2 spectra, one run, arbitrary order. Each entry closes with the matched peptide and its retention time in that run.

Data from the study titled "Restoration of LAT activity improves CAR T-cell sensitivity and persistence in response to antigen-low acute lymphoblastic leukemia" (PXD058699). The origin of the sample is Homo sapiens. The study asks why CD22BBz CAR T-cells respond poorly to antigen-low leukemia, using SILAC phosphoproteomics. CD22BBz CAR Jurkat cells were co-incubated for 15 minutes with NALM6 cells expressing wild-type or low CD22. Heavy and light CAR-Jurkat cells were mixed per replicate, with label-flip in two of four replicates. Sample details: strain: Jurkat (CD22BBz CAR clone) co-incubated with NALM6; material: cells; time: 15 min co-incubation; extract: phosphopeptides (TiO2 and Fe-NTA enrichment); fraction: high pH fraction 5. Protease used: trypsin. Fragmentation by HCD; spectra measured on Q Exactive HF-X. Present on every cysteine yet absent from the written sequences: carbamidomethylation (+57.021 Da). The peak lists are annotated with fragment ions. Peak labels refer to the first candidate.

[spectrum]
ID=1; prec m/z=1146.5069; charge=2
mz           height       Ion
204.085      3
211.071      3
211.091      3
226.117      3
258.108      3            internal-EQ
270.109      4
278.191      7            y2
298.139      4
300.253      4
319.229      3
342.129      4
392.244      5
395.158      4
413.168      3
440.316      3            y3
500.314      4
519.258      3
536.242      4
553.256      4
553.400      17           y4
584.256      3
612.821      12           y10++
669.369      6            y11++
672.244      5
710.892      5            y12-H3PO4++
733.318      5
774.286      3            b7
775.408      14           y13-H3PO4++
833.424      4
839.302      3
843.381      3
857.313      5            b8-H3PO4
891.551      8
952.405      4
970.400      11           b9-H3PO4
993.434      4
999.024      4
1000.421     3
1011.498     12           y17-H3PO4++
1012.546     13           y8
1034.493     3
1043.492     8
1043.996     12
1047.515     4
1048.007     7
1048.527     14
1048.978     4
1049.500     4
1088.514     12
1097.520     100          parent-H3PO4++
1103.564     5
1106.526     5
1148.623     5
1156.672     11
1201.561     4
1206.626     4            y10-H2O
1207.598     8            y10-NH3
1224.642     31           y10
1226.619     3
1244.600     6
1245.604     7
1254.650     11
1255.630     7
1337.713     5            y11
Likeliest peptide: GDVEEDET(+79.97)IPDSEQDIR(+6.02)PR(+6.02) [confident, 99%]
Eluted at 60.6 min

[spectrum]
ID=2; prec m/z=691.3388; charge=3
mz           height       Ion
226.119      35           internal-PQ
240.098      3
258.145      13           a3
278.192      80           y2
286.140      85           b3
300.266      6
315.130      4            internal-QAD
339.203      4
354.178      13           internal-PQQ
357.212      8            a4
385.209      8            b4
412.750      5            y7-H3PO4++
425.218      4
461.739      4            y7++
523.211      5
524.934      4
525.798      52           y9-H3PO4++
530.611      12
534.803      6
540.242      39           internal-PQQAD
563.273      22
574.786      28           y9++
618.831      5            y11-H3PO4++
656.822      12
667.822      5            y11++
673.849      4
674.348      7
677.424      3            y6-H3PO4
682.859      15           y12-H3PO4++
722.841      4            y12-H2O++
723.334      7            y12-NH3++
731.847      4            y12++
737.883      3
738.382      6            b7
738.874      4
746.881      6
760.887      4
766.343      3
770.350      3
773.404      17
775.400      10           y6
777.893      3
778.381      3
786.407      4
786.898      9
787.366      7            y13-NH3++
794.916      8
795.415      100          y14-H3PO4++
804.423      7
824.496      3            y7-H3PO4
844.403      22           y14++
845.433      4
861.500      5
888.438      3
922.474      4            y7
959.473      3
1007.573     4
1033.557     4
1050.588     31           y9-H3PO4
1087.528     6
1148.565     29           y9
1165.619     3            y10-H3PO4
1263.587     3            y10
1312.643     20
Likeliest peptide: ADVVPQQADPEFPR(+6.02)AS(+79.97)PR(+6.02) [confident, 99%]
Eluted at 65.8 min